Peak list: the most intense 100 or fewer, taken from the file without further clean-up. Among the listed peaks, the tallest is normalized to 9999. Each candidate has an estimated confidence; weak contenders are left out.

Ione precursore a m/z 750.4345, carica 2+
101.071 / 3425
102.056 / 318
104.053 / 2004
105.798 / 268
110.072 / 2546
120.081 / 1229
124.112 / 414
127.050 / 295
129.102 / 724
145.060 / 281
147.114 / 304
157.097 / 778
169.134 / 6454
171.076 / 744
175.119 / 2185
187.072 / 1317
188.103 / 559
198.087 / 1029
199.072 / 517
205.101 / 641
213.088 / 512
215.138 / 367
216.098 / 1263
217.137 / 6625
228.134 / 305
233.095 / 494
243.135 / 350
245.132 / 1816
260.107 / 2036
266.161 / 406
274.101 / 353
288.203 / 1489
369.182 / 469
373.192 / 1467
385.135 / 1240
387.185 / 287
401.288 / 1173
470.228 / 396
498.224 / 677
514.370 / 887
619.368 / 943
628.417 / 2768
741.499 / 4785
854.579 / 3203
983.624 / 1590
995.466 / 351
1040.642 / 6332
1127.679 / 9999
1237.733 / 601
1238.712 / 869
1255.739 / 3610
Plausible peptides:
1. LMQSGEIINLILR [0.85]
2. LMQSGEIINLIIR [0.15]
Modifications: none | Formula: C66H118N18O19S | Calculated mass: 1498.8541 Da | Precursor error: +0.2 ppm | Matched intensity: 77% | Backbone bonds with an ion: 11 of 12 | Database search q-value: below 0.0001 | Order not fixed by the main ion series: L1-M2
Assigned peaks for the first candidate:
imm Q	101.07
imm E	102.06
imm M	104.05
int. SG-H2O	127.05
int. SG	145.06
y1+	175.12
int. GE	187.07
int. QS-CO	188.10
int. QS-H2O	198.09
int. EI-CO	215.14
int. QS	216.10
a2+	217.14
int. IN	228.13
int. EI	243.14
b2+	245.13
int. MQ	260.11
y2+	288.20
b3+	373.19
int. SGEI	387.19
y3+	401.29
y4+	514.37
y11-H2O++	619.37
y5+	628.42
y6+	741.50
y7+	854.58
y8+	983.62
y9+	1040.64
y10+	1127.68
y11-H2O+	1237.73
y11-NH3+	1238.71
y11+	1255.74

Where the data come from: organism=Bacillus subtilis subsp. subtilis str. 168. Cleaved with trypsin. Measured on Q Exactive.